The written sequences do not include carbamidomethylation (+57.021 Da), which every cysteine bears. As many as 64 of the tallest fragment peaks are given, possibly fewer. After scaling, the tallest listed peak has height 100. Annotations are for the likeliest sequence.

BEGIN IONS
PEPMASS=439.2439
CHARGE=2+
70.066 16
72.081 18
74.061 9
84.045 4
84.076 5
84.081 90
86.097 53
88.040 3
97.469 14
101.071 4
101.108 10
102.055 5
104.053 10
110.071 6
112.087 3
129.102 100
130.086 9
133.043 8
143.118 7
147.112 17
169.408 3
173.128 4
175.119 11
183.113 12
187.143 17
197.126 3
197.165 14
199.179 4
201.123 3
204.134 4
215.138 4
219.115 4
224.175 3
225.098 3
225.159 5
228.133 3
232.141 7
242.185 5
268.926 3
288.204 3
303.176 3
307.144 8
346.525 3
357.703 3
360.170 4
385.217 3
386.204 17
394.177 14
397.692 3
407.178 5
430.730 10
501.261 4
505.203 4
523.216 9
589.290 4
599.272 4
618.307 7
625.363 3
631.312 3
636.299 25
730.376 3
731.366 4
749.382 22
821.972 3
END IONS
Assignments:
mz,ion
147.112,y1
307.144,y2
394.177,y3
523.216,y4
636.299,y5
749.382,y6
242.185,b2
731.366,b6
129.102,y1-H2O
130.086,y1-NH3
505.203,y4-H2O
224.175,b2-H2O
225.159,b2-NH3
101.108,a1
430.730,p-NH3^2
84.045,immonium E-H2O
84.081,immonium K-NH3
86.097,immonium L/I
102.055,immonium E
133.043,immonium C(cam)
Suggested sequence: KLLESCK - 0.99
PTMs: only the fixed ones; Molecular formula: C37H68N10O12S; Mass error: -0.7 ppm; Intensity explained: 60%; Bonds covered: 6 of 6; Taxon: Homo sapiens; Neutral mass: 876.473 Da

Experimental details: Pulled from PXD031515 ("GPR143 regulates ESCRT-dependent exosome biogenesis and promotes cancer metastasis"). organism=Homo sapiens. MS used: Q Exactive.